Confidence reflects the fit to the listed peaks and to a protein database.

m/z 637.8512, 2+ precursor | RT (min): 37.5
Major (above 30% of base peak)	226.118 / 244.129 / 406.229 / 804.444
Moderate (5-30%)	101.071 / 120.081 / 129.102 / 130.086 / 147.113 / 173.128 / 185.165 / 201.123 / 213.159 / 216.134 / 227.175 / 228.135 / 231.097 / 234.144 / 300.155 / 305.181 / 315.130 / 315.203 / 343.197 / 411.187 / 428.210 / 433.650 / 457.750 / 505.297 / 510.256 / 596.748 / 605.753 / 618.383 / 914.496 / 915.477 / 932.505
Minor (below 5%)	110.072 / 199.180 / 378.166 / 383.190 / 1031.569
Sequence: (+43.01)-SLVQGELVTASK, very strong, 99%
PTMs: carbamylation on the N-terminus
Molecular formula: C54H95N15O20
Explained intensity: 82%
Protein match: Alpha-adducin (ADD1, P35611)
Species: Homo sapiens
Measured neutral mass: 1273.688 Da
Order not fixed by the main ion series: S1-L2, G5-E6
Peak annotations: y1 = 147.113, y2 = 234.144, y3 = 305.181, y4 = 406.229, y5 = 505.297, y6 = 618.383, y8 = 804.444, y9 = 932.505, y10 = 1031.569, b2 = 244.129, b3 = 343.197, y1-H2O = 129.102, y1-NH3 = 130.086, y9-H2O = 914.496, y9-NH3 = 915.477, y9-H2O(2+) = 457.750, b2-H2O = 226.118, a2 = 216.134, a3 = 315.203, internal VT-CO = 173.128, internal LV-CO = 185.165, internal VT = 201.123, internal LV = 213.159, internal VQ = 228.135, internal GEL = 300.155, internal QGE = 315.130, immonium Q = 101.071

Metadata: The sample was obtained from Homo sapiens. Conditions of this sample: material: lung tissue; clinical group: adjacent non-tumor lung; method: label-free LC-MS/MS, Q Exactive, basic reversed-phase fractionation; fraction: bRPLC fraction 10. Proteins were cut into peptides with trypsin. For these spectra the fragmentation method was HCD.